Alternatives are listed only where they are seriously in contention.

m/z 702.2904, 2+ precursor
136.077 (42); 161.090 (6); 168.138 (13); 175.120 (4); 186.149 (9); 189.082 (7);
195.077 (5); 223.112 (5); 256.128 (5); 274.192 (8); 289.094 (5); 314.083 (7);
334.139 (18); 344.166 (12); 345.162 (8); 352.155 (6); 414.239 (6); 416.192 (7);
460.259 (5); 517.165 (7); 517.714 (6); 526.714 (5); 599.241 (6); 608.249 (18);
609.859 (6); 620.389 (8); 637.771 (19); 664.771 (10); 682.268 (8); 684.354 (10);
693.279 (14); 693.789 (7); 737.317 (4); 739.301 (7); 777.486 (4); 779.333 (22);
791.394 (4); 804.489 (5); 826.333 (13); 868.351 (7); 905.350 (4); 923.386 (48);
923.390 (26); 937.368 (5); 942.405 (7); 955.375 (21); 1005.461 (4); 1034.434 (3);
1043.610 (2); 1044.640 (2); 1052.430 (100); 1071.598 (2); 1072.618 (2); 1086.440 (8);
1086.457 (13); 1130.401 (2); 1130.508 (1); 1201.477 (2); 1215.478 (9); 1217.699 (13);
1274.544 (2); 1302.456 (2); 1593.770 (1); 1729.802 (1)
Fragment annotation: 136.077: imm Y, 161.090: a2+, 175.120: y1+, 274.192: y2+, 334.139: b3-H2O+, 352.155: b3+, 460.259: y3+, 517.714: y6-H2O++, 526.714: y6++, 599.241: y7-H2O++, 608.249: y7++, 693.279: prec-H2O++, 693.789: prec-NH3++, 868.351: y4+, 937.368: y5-H2O+, 955.375: y5+, 1034.434: y6-H2O+, 1052.430: y6+, 1130.401: b7+, 1215.478: y7+
Putative peptide: TSYPSC(gsh)WVR
Confidence in the match: good, 90%
Mods: glutathionylation on C6
Monoisotopic mass: 1402.5646 Da
Matched intensity: 45%
Cleavages seen: 7 of 8
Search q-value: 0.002

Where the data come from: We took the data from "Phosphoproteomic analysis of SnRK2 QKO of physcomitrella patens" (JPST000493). The sample: organism: Physcomitrella patens. The sample was digested using trypsin. Acquisition instrument: TripleTOF 5600.